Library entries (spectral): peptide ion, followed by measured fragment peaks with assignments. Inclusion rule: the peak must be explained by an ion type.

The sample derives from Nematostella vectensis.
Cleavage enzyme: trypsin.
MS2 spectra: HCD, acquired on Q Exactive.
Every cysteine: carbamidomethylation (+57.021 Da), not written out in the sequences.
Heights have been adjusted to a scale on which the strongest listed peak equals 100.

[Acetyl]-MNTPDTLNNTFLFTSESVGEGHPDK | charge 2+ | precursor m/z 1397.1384
216.097 = 7 [internal-NT]
286.139 = 16 [internal-VGE]
288.101 = 37 [b2]
296.123 = 24 [internal-TPD-H2O]
314.134 = 35 [internal-TPD]
359.193 = 85 [y3]
361.154 = 21 [a3]
389.148 = 71 [b3]
496.248 = 7 [y4]
541.261 = 23 [internal-PDTLN]
553.274 = 44 [y5]
655.303 = 19 [internal-PDTLNN]
682.325 = 7 [y6]
684.263 = 43 [b6-H2O]
702.277 = 25 [b6]
721.325 = 12 [y7-H2O]
739.335 = 96 [y7]
797.348 = 56 [b7-H2O]
838.410 = 27 [y8]
925.435 = 54 [y9]
1043.460 = 14 [b9]
1054.485 = 20 [y10]
1097.027 = 15 [y20++]
1126.486 = 23 [b10-H2O]
1141.513 = 54 [y11]
1144.491 = 24 [b10]
1194.568 = 42 [y22-NH3++]
1203.066 = 54 [y22++]
1242.560 = 100 [y12]
1253.603 = 13 [y23++]
1273.555 = 15 [b11-H2O]
1302.105 = 13 [y24-NH3++]
1371.610 = 14 [y13-H2O]
1387.619 = 19 [b12-NH3]
1388.632 = 50 [precursor-NH3++]
1389.628 = 95 [y13]
1502.707 = 73 [y14]
1649.784 = 63 [y15]
1750.824 = 37 [y16]
1864.866 = 29 [y17]
1961.899 = 15 [y18-NH3]
1978.937 = 49 [y18]
2091.991 = 16 [y19]
2405.112 = 28 [y22]
Match probability: 99%

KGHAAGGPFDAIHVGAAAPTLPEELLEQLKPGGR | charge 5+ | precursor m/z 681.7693
356.145 = 11 [internal-PEE]
386.215 = 43 [y4]
469.231 = 10 [internal-LPEE]
489.272 = 54 [y13+++]
499.291 = 6 [y9++]
514.311 = 11 [y5]
555.838 = 8 [y10++]
593.000 = 6 [y16+++]
620.357 = 20 [y11++]
627.395 = 7 [y6]
630.316 = 12 [b13++]
679.851 = 8 [b14++]
684.877 = 13 [y12++]
708.359 = 8 [b15++]
733.403 = 100 [y13++]
743.878 = 19 [b16++]
755.447 = 6 [y7]
779.400 = 33 [b17++]
789.944 = 6 [y14++]
814.917 = 69 [b18++]
884.496 = 13 [y8]
904.963 = 39 [b20-H2O++]
913.969 = 16 [b20++]
961.503 = 5 [b21-H2O++]
970.513 = 8 [b21++]
1122.571 = 6 [b12]
Match probability: 99%

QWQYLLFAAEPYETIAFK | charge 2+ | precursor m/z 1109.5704
159.092 = 54 [immonium W]
292.129 = 36 [internal-QY]
294.180 = 24 [y2]
298.117 = 20 [b2-NH3]
315.144 = 56 [b2]
426.177 = 81 [b3-NH3]
443.203 = 47 [b3]
579.349 = 20 [y5]
588.257 = 20 [b4-H2O]
589.242 = 75 [b4-NH3]
702.326 = 47 [b5-NH3]
968.507 = 95 [y8]
1050.535 = 19 [b8]
1097.557 = 53 [y9]
1168.591 = 73 [y10]
1239.622 = 100 [y11]
1386.686 = 96 [y12]
1499.782 = 69 [y13]
1612.855 = 22 [y14]
Match probability: 90%

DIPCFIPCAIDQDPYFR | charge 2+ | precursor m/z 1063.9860
175.119 = 8 [y1]
201.124 = 6 [a2]
216.098 = 4 [internal-DQ-CO]
230.096 = 8 [internal-PC-CO]
244.093 = 6 [internal-DQ]
258.091 = 39 [internal-PC]
329.129 = 3 [internal-PCA]
357.178 = 2 [internal-IDQ]
405.159 = 57 [internal-PCF]
518.243 = 29 [y8-H2O++]
557.239 = 2 [internal-PCAID]
582.303 = 52 [y4]
605.278 = 2 [a5]
615.265 = 3 [b5-H2O]
633.269 = 17 [b5]
691.310 = 3 [y11++]
691.814 = 4 [y11++ M+1]
718.360 = 3 [a6]
746.354 = 4 [b6]
825.388 = 10 [y6]
940.414 = 6 [y7]
949.932 = 4 [y15++]
950.432 = 8 [y15++ M+1]
1053.502 = 4 [y8]
1124.535 = 2 [y9]
1284.577 = 3 [y10]
1381.620 = 100 [y11]
1494.697 = 8 [y12]
1641.784 = 5 [y13]
Match probability: 99%